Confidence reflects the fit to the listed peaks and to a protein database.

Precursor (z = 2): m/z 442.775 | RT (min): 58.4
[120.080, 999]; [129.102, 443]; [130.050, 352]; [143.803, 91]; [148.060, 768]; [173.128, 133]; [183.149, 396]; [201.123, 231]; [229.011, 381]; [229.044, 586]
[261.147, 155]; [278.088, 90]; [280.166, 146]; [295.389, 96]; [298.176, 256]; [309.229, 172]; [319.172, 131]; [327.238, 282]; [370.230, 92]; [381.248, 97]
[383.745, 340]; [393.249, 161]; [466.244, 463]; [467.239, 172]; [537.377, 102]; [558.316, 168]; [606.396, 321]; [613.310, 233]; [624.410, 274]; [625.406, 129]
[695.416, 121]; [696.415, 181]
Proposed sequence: KVVPLSLE (confidence 0.99)
Modifications: none
Formula: C41H73N9O12
Calculated mass: 883.5379 Da
Explained intensity: 35%
Cleavages seen: 4 of 7
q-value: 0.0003
Organism: Homo sapiens
Stretches of unproven order: K1-V3, P4-L5
Matched peaks:
[120.080, 999] [?]; [129.102, 443] [?]; [130.050, 352] [y1-H2O]; [143.803, 91] [?]; [148.060, 768] [y1]; [173.128, 133] [?]; [183.149, 396] [?]; [201.123, 231] [?]; [229.011, 381] [?]; [229.044, 586] [?]
[261.147, 155] [y2]; [278.088, 90] [?]; [280.166, 146] [internal-PLS-H2O]; [295.389, 96] [?]; [298.176, 256] [internal-PLS]; [309.229, 172] [b3-H2O]; [319.172, 131] [?]; [327.238, 282] [b3]; [370.230, 92] [?]; [381.248, 97] [?]
[383.745, 340] [?]; [393.249, 161] [?]; [466.244, 463] [?]; [467.239, 172] [?]; [537.377, 102] [b5]; [558.316, 168] [y5]; [606.396, 321] [b6-H2O]; [613.310, 233] [?]; [624.410, 274] [b6]; [625.406, 129] [?]
[695.416, 121] [?]; [696.415, 181] [?]

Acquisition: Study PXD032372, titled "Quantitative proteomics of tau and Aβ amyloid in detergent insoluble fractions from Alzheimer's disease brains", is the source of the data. The sample was taken from Homo sapiens. Protein cleavage by Lys-N. The instrument in this experiment was Orbitrap Eclipse; ions were fragmented by HCD.